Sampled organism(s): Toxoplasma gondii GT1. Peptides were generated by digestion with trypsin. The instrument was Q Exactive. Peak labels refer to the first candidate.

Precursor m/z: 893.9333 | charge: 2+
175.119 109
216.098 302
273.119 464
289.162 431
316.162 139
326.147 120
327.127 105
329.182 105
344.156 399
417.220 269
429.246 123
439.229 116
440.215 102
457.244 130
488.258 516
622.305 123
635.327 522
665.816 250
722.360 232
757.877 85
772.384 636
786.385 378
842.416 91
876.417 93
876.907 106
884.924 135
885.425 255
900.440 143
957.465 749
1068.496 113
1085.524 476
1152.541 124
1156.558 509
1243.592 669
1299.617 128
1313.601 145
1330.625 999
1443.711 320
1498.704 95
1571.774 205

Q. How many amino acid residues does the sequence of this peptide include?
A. Length: 18 residues.

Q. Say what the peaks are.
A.
  175.119 y1
  289.162 y3
  417.220 y4
  488.258 y5
  635.327 y6
  772.384 y7
  900.440 y8
  957.465 y9
  1085.524 y10
  1156.558 y11
  1243.592 y12
  622.305 y12^2
  1330.625 y13
  665.816 y13^2
  1443.711 y14
  722.360 y14^2
  757.877 y15^2
  1571.774 y16
  786.385 y16^2
  216.098 b2
  273.119 b3
  344.156 b4
  457.244 b5
  1152.541 b12
  1299.617 b13
  1498.704 b15
  1068.496 y10-NH3
  1313.601 y13-NH3
  326.147 b4-H2O
  327.127 b4-NH3
  439.229 b5-H2O
  440.215 b5-NH3
  316.162 a4
  429.246 a5
  884.924 parent-H2O^2
  885.425 parent-NH3^2
  329.182 int(GALS)

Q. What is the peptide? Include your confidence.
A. SQGALSSAQGQHFAQGGR
ID confidence: very high
Other candidates: none

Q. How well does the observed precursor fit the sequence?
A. Error +0.8 ppm vs. calculated m/z 893.9326.

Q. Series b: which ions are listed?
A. b2, b3, b4, b5, b12, b13 and b15.